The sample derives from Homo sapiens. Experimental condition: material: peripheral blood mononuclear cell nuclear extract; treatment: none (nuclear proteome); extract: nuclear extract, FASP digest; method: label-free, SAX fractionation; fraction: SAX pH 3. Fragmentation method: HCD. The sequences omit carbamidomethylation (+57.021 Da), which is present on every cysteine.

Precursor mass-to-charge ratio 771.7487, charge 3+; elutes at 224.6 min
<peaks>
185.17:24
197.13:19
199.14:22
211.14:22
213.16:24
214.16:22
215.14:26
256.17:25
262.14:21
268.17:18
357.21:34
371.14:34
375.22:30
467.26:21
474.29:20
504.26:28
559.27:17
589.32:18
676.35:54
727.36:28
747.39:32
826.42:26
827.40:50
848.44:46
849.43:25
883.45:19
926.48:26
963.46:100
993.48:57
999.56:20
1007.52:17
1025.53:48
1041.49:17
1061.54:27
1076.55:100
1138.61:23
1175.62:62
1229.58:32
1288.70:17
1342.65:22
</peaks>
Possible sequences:
  AALTSDPAVQAIVLDTASDVLDK	secure, 99%
Modifications: none
Formula: C100H169N25O37
Theoretical neutral mass: 2312.2111 Da
Mass error: +5.7 ppm
Protein match: Talin-1 (TLN1, Q9Y490)
Protein positions: 1139-1161
Taxon: Homo sapiens
Observed mass: 2312.224 Da
Order not shown by the fragments: A1-L3, S5-D6, P7-A8, Q10-A11, D22-K23
Ion assignments: 262.14 y2, 375.22 y3, 474.29 y4, 589.32 y5, 676.35 y6, 747.39 y7, 848.44 y8, 963.46 y9, 1076.55 y10, 1175.62 y11, 1288.70 y12, 256.17 b3, 357.21 b4, 559.27 b6, 727.36 b8, 826.42 b9, 1025.53 b11, 1138.61 b12, 926.48 y18-H2O++, 1007.52 b11-H2O, 185.17 int. IV-CO, 197.13 int. LT-H2O, 213.16 int. IV, 215.14 int. LT, 268.17 int. PAV, 467.26 int. PAVQA